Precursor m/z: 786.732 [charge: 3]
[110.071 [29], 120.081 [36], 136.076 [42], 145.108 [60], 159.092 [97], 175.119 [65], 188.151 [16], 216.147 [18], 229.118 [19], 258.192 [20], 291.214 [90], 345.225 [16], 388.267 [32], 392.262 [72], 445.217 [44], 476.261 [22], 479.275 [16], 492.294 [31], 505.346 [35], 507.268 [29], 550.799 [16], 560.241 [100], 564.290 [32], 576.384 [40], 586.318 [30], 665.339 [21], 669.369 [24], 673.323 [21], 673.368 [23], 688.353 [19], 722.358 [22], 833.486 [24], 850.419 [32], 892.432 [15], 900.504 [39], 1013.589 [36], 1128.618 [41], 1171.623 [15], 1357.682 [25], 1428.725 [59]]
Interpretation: (itraq4)-GTGFGTGSTASGWDVEQALTK(itraq4) - 90%
Mods: an iTRAQ 4-plex tag on the N-terminus and an iTRAQ 4-plex tag on K21 | Chemical formula: C97[13C]6H160N26[15N]2O35 | Calculated mass: 2357.1743 Da | Cleavages seen: 9 of 20 | Source protein: Dual E2 ubiquitin-conjugating enzyme/E3 ubiquitin-protein ligase BIRC6 (Birc6, O88738) | Position in protein: 4316-4336 | Measured neutral mass: 2357.174 Da | Residues the ladder does not order: G1-F4, S8-V15, E16-Q17
Annotated peaks:
120.081 imm(F)
145.108 intact tag
159.092 imm(W)
291.214 y1
392.262 y2
479.275 a4
505.346 y3
507.268 b4
564.290 b5
576.384 y4
665.339 b6
722.358 b7
833.486 y6
892.432 b9-H2O

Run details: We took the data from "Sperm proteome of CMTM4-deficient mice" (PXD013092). This sample is of Mus musculus origin. Conditions of this sample: material: sperm; itraq mix: Cmtm4 knockout and wild type. Proteolysis: trypsin. Source instrument: Q Exactive.